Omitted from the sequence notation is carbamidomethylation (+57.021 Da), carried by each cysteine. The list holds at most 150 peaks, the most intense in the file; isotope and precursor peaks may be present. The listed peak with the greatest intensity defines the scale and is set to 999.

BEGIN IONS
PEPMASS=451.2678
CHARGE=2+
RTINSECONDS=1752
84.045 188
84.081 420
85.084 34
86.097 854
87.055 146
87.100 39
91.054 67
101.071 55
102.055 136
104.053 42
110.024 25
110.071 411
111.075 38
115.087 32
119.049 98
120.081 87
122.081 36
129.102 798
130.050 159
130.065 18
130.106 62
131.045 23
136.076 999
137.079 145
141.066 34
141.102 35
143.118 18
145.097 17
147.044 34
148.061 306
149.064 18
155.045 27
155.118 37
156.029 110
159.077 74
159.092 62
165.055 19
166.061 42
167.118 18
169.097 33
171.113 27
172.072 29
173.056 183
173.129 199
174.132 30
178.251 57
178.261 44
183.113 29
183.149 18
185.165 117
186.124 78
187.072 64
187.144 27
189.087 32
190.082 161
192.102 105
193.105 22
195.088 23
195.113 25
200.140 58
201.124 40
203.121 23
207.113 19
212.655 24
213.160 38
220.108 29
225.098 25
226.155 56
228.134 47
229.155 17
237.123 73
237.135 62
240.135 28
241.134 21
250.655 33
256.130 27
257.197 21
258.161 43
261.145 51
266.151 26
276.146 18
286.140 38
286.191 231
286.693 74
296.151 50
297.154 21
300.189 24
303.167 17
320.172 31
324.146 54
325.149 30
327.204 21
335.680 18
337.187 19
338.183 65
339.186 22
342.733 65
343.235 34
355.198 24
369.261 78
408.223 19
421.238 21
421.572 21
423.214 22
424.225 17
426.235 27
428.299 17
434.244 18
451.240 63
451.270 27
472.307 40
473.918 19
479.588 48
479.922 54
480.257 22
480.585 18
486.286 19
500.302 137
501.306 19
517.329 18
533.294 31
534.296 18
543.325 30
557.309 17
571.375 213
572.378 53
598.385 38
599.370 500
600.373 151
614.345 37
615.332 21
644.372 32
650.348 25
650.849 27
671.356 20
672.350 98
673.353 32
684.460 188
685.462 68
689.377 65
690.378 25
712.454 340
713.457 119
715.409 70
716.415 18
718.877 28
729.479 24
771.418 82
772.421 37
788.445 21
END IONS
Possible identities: {"LVRMVLNG": 0.99}
Modifications: none; Chemical formula: C39H72N12O10S; Error: -0.5 ppm; Intensity explained: 34%; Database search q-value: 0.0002; Protein: Isoform Smooth muscle of Myosin light polypeptide 6 (MYL6, P60660-2); Observed mass: 900.521 Da
Fragment assignments: 190.082 (y2), 303.167 (y3), 689.377 (y6), 788.445 (y7), 213.160 (b2), 369.261 (b3), 500.302 (b4), 250.655 (b4^2+), 599.370 (b5), 300.189 (b5^2+), 712.454 (b6), 172.072 (y2-H2O), 173.056 (y2-NH3), 286.140 (y3-NH3), 672.350 (y6-NH3), 771.418 (y7-NH3), 185.165 (a2), 472.307 (a4), 571.375 (a5), 684.460 (a6), 451.270 (parent^2+), 327.204 (VLN internal), 486.286 (VRMV internal), 86.097 (imm. L/I), 87.055 (imm. N), 104.053 (imm. M), 87.100 (imm. L/I 13C), 501.306 (b4 13C), 572.378 (a5 13C), 600.373 (b5 13C), 673.353 (y6-NH3 13C), 685.462 (a6 13C), 690.378 (y6 13C), 713.457 (b6 13C), 772.421 (y7-NH3 13C)

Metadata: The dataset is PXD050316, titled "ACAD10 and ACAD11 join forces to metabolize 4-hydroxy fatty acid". organism=Homo sapiens. HA/SBP-tagged ACAD10 affinity-purified from HepG2 lysate with anti-HA or streptavidin beads; S-Trap digestion with trypsin/LysC; nano-LC reversed-phase C18 gradient; Orbitrap Fusion Lumos DDA with HCD, Orbitrap MS1/MS2; Proteome Discoverer Sequest search. Conditions of this sample: material: cell lysate affinity pull-down; extract: anti-HA pull-down. Instrument: Orbitrap Fusion Lumos (fragmentation by HCD).